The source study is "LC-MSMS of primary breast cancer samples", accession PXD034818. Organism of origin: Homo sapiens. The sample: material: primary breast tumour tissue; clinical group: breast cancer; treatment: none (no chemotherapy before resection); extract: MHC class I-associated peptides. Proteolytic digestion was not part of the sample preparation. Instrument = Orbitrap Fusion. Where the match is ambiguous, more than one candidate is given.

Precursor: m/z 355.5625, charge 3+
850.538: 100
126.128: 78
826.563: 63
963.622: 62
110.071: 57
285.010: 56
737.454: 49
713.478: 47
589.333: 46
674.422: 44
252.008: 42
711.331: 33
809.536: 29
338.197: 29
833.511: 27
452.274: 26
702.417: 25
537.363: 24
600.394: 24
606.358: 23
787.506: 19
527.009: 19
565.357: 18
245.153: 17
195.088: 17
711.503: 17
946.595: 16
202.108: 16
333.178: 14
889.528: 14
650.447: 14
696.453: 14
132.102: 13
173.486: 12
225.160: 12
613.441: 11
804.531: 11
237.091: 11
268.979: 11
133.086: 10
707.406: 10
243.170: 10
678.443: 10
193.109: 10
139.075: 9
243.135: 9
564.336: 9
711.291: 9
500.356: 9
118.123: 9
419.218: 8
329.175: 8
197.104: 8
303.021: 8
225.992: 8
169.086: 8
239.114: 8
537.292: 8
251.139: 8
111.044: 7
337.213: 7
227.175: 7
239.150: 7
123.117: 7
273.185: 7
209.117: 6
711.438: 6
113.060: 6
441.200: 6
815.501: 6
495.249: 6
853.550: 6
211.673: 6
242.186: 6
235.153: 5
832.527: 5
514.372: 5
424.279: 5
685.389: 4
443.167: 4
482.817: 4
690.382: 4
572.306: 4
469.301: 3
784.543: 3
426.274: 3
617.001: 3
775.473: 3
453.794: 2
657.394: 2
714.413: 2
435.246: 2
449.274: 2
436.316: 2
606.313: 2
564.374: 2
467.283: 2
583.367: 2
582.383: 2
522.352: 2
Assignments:
y1	132.102
y4	514.372
y5	613.441
y7	826.563
y8	963.622
b2	239.114
b6	707.406
y2-H2O	227.175
y7-NH3	809.536
y8-NH3	946.595
b6-NH3	690.382
immonium H	110.071
Candidate sequences: {"THGRVRLLL": "60%", "LTHGRVRLL": "35%"}
The evidence is split between these peptides.